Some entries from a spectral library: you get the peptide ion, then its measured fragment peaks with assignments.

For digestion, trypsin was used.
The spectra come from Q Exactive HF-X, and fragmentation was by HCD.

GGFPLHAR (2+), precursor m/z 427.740
```
110.0730 [5] "imm(H)"
115.0883 [2]
120.0825 [100] "imm(F)"
129.1040 [4]
130.0885 [2]
147.1147 [2]
157.1354 [3]
175.1212 [8] "y1"
183.1516 [13] "int(PL-CO)"
187.1103 [2]
191.1201 [5]
192.1132 [5]
211.1467 [5] "int(PL)"
215.1036 [3]
217.1004 [2]
231.1004 [45]
246.1591 [7] "y2"
248.6564 [2] "y4++"
262.1213 [3] "b3"
262.1495 [3]
288.1775 [2]
297.1833 [50] "y5++"
366.1924 [3] "y3-NH3"
370.7183 [5] "y6++"
377.1715 [2]
383.2198 [26] "y3"
414.2143 [6]
456.2510 [3]
485.2897 [3]
496.3074 [17] "y4"
506.2899 [2]
513.2846 [16]
563.3035 [2]
576.3318 [4] "y5-NH3"
593.3593 [71] "y5"
598.3741 [21]
626.3701 [31]
627.2997 [2]
677.3442 [2]
741.3427 [3]
```
Estimated probability: 0.99